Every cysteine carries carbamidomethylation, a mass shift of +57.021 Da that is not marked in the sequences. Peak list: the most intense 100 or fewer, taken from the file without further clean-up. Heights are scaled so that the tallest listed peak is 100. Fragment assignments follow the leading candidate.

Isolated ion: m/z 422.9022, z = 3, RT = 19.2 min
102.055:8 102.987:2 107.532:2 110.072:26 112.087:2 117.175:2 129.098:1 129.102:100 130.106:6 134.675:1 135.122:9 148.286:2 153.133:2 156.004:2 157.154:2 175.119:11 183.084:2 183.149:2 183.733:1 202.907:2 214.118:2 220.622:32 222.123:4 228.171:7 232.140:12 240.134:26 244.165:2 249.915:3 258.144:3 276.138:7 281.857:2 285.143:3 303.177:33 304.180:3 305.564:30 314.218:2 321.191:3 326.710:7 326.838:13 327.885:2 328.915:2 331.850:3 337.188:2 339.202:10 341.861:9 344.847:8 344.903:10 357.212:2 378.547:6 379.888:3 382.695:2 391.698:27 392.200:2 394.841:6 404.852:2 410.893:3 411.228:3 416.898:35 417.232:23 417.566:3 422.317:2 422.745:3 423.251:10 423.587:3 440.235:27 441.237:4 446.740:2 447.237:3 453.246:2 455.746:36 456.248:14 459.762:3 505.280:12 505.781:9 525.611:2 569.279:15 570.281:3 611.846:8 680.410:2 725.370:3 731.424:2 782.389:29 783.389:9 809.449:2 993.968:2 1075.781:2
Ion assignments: 175.119 is y1, 232.140 is y2, 303.177 is y3, 440.235 is y4, 220.622 is y4 2+, 569.279 is y5, 285.143 is y5 2+, 725.370 is y7, 782.389 is y8, 391.698 is y8 2+, 455.746 is y9 2+, 505.280 is y10 2+, 337.188 is y10 3+, 379.888 is y11 3+, 258.144 is b2, 357.212 is b3, 276.138 is y5-H2O 2+, 382.695 is y8-H2O 2+, 446.740 is y9-H2O 2+, 240.134 is b2-H2O, 339.202 is b3-H2O, 680.410 is b7-H2O, 809.449 is b8-H2O, 102.055 is a1, 416.898 is precursor-H2O 3+, 214.118 is internal GGV, 228.171 is internal KV, 110.072 is immonium H, 112.087 is immonium R-NH3, 304.180 is y3 isotope, 392.200 is y8 2+ isotope, 417.232 is precursor-H2O 3+ isotope, 417.566 is precursor-H2O 3+ 2nd isotope, 441.237 is y4 isotope, 456.248 is y9 2+ isotope, 505.781 is y10 2+ isotope, 570.281 is y5 isotope, 783.389 is y8 isotope
Interpretation: EKVKGGVEHAGR
How sure: 99%
PTMs: none | Chemical formula: C53H91N19O17 | Monoisotopic mass: 1265.6840 Da | Matched intensity: 60% | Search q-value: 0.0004 | Protein: Matrix extracellular phosphoglycoprotein (Mepe, Q8K4L6) | Protein's organism: Mus musculus | Measured neutral mass: 1265.685 Da

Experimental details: The specimen is from Mus musculus. Sample details: treatment: pulsed SILAC heavy lysine diet. Proteolysis was carried out with trypsin. These are HCD spectra.